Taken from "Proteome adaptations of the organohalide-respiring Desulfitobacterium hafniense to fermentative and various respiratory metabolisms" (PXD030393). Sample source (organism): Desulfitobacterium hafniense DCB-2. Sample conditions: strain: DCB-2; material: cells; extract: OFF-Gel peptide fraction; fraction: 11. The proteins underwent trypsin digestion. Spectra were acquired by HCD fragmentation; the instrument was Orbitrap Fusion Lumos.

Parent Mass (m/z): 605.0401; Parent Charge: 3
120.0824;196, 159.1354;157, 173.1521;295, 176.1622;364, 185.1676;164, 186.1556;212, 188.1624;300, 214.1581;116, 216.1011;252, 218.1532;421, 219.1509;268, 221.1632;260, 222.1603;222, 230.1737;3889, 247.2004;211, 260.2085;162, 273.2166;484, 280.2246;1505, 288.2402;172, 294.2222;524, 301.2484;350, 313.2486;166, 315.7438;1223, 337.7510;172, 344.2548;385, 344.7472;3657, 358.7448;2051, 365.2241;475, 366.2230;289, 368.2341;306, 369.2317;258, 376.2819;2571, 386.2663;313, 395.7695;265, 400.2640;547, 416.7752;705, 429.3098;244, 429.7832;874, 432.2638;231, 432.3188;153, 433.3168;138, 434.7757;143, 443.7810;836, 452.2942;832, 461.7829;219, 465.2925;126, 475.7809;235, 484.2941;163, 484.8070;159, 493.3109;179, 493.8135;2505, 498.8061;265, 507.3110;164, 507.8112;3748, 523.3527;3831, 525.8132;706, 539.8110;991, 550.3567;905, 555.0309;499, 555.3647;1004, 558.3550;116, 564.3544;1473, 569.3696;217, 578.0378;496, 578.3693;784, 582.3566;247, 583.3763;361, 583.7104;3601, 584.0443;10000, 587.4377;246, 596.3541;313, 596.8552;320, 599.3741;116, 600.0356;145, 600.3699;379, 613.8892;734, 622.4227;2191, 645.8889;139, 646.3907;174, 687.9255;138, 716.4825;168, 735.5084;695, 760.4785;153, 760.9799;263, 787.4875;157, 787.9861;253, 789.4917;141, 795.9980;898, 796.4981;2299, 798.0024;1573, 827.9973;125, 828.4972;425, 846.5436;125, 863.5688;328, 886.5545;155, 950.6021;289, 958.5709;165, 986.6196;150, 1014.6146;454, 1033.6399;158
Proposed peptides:
  [TMT6plex]-K[TMT6plex]EM[Oxidation]SQIVFK[TMT6plex], probability 99%
Mods: a TMT 6/10/11-plex tag on the N-terminus, a TMT 6/10/11-plex tag on K1, oxidation on M3 and a TMT 6/10/11-plex tag on K9
Chemical formula: C74[13C]12H144N15[15N]3O21S
Calculated mass: 1812.0788 Da
Precursor mass error: +10.8 ppm
Matched intensity: 32%
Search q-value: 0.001
Protein match: Nitroreductase (Dhaf_0372, B8G1R6)
Species: Desulfitobacterium hafniense
Observed mass: 1812.098 Da
Peak assignments: F immonium = 120.0824, tag ion = 230.1737, b1++ = 294.2222, b2++ = 358.7448, y1+ = 376.2819, b3++ = 432.2638, b4++ = 475.7809, y2+ = 523.3527, b5++ = 539.8110, parent-CH4SO+++ = 583.7104, b1+ = 587.4377, b6++ = 596.3541, b6++ isotope = 596.8552, y3+ = 622.4227, b7++ = 645.8889, b7++ isotope = 646.3907, b2+ = 716.4825, y4+ = 735.5084, y5-NH3+ = 846.5436, y5+ = 863.5688, b4-CH4SO+ = 886.5545, y6+ = 950.6021, b5-CH4SO+ = 1014.6146, y7-CH4SO+ = 1033.6399